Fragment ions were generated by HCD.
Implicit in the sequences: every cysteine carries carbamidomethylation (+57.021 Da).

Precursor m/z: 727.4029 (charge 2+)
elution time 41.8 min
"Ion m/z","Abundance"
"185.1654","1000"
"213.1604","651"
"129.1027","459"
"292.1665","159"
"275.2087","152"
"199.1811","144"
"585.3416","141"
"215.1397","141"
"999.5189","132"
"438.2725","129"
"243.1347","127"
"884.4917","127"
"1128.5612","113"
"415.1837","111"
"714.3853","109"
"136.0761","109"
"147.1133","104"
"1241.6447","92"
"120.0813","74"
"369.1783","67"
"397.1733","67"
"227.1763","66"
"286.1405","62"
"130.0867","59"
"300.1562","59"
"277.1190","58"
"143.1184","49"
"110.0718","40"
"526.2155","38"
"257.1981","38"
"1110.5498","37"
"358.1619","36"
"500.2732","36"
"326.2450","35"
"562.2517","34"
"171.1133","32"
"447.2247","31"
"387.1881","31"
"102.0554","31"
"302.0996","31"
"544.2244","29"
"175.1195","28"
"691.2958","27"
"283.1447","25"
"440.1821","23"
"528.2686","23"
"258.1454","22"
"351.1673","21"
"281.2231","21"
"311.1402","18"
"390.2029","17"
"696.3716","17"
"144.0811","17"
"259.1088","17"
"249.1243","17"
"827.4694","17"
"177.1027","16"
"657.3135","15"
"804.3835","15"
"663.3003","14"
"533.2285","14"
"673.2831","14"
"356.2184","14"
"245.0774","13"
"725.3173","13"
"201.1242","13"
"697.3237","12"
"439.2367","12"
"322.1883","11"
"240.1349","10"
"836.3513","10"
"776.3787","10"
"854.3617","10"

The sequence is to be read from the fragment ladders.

The precursor at m/z 727.4029, charge 2+, has a neutral mass of 1452.791 Da.

y ladder, read from the C-terminal end, beginning with water plus a proton (19.018):
y1 147.1133: +128.0955 = K
y2 275.2087: +128.0954 = K
y3 438.2725: +163.0638 = Y
y4 585.3416: +147.0691 = F
y5 714.3853: +129.0437 = E
y6 827.4694: +113.0841 = L/I
y7 884.4917: +57.0223 = G
y8 999.5189: +115.0272 = D
y9 1128.5612: +129.0423 = E
y10 1241.6447: +113.0835 = L/I
Last y ion to MH+: 212.15 = maybe L/I + V; order not shown

b series read N-terminus first; origin at a proton (1.007):
b2 213.1604: +212.1531 = maybe L/I + V; order not shown
b3 326.2450: +113.0846 = L/I

Together the steps give [212.1531]LEDGLEFYKK, with each open stretch written as its mass. Any L could be I.

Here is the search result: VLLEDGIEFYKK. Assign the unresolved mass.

Gap 212.1531 -> VL (212.152)
The peptide's calculated mass is 1452.786 Da.

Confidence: 0.99
Marked peaks:
102.0554,E immonium
120.0813,F immonium
129.1027,y1-H2O
130.0867,y1-NH3
136.0761,Y immonium
143.1184,int GI-CO
147.1133,y1
171.1133,int GI
185.1654,a2
199.1811,int LL-CO
213.1604,b2
215.1397,int LE-CO
227.1763,int LL
243.1347,int LE
245.0774,int ED
249.1243,int EF-CO
257.1981,y2-H2O
259.1088,int EF-H2O
275.2087,y2
277.1190,int EF
283.1447,int FY-CO
286.1405,int DGI
292.1665,int YK
300.1562,int GIE
302.0996,int EDG
311.1402,int FY
326.2450,b3
356.2184,int LLE
358.1619,int LED
390.2029,int IEF
415.1837,int LEDG
438.2725,y3
439.2367,int FYK
440.1821,int EFY
447.2247,int GIEF
585.3416,y4
696.3716,y5-H2O
714.3853,y5
827.4694,y6
884.4917,y7
999.5189,y8
1110.5498,y9-H2O
1128.5612,y9
1241.6447,y10